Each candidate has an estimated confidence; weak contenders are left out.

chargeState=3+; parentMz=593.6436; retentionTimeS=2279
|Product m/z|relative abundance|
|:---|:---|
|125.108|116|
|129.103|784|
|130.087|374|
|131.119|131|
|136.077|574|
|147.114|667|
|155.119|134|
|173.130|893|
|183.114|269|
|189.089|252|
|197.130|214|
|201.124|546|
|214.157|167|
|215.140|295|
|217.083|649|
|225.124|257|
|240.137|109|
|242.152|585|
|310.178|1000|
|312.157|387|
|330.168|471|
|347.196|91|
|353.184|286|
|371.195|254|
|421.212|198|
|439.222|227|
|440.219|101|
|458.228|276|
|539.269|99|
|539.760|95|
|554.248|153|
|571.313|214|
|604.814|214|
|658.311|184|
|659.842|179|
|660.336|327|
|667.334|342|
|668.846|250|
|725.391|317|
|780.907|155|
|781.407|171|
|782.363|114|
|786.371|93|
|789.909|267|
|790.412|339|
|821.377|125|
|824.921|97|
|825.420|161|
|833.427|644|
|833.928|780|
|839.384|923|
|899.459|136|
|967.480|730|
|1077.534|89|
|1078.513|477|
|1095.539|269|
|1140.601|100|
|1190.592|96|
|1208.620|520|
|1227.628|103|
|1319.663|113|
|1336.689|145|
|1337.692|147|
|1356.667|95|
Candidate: LSEIQLQKGDLDEYK 99%
PTMs: none
Formula: C78H127N19O28
Theoretical neutral mass: 1777.9098 Da
Precursor error: -0.5 ppm
Explained intensity: 87%
Backbone bonds with an ion: 14 of 14
Precursor neutral mass: 1777.909 Da
Stretches of unproven order: none
Fragment assignments: 147.114 = y1+; 310.178 = y2+; 439.222 = y3+; 554.248 = y4+; 667.334 = y5+; 782.363 = y6+; 839.384 = y7+; 967.480 = y8+; 1095.539 = y9+; 1208.620 = y10+; 604.814 = y10++; 1336.689 = y11+; 668.846 = y11++; 725.391 = y12++; 789.909 = y13++; 833.427 = y14++; 201.124 = b2+; 330.168 = b3+; 571.313 = b5+; 129.103 = y1-H2O+; 130.087 = y1-NH3+; 421.212 = y3-H2O+; 821.377 = y7-H2O+; 1077.534 = y9-H2O+; 1078.513 = y9-NH3+; 539.269 = y9-H2O++; 539.760 = y9-NH3++; 1319.663 = y11-NH3+; 659.842 = y11-H2O++; 660.336 = y11-NH3++; 780.907 = y13-H2O++; 183.114 = b2-H2O+; 312.157 = b3-H2O+; 173.130 = a2+; 189.089 = int SE-CO; 214.157 = int IQ-CO; 217.083 = int SE; 242.152 = int IQ; 353.184 = int EIQ-H2O; 371.195 = int EIQ; 458.228 = int SEIQ; 136.077 = imm(Y); 781.407 = y13-H2O++ 13C; 790.412 = y13++ 13C; 833.928 = y14++ 13C; 1337.692 = y11+ 13C

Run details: For digestion, trypsin was used. Spectra from Orbitrap Exploris 480, fragmentation method HCD.